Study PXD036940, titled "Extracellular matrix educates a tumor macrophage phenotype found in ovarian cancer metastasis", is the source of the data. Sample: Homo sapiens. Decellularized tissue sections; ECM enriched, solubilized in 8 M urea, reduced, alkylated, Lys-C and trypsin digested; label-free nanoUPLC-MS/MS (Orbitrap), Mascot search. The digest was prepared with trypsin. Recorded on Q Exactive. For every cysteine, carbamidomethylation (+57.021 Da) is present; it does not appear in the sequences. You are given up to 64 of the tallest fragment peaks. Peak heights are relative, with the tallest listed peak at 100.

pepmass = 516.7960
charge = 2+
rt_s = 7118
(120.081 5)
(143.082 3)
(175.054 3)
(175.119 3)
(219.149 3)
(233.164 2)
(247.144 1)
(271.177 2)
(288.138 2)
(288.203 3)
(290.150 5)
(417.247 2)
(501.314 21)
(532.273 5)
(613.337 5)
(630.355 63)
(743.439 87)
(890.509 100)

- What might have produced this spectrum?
  1. [Carbamyl]-VFLENVIR, 0.90

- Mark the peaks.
  * 175.119 = y(1)
* 288.203 = y(2)
* 501.314 = y(4)
* 630.355 = y(5)
* 743.439 = y(6)
* 890.509 = y(7)
* 143.082 = b(1)
* 290.150 = b(2)
* 532.273 = b(4)
* 271.177 = y(2)-NH3
* 120.081 = Imm-F

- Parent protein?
  Histone H4 (H4C1, P62805), residues 61 to 68.